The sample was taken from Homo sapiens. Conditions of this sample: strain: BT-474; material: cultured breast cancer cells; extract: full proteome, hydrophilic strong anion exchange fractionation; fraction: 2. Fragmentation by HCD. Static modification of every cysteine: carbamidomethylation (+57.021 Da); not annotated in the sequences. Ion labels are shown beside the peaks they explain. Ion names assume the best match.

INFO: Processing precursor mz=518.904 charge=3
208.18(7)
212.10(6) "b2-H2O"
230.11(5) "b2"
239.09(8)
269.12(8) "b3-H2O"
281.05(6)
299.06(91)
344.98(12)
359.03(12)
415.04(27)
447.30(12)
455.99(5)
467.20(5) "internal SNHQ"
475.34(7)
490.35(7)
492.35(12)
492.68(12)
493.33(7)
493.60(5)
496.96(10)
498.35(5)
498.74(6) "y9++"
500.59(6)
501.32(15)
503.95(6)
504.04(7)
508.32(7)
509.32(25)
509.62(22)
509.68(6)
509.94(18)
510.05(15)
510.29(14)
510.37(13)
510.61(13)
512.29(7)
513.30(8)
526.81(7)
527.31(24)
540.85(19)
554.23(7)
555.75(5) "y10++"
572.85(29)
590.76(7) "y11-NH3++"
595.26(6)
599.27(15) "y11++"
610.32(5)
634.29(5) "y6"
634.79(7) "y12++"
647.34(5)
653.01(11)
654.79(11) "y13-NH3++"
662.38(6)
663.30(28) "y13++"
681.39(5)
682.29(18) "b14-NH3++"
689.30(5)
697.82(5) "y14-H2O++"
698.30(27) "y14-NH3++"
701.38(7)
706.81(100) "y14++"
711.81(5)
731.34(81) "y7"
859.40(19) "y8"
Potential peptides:
1) (carb)-VSGASNHQPNSNSGR (prob. 99%)
Mods: carbamylation on the N-terminus; Elemental formula: C59H95N25O25; Share of listed intensity explained: 39%; Backbone bonds with an ion: 9 of 14; Taxon: Homo sapiens; Residues whose order the peaks leave open: N10-R15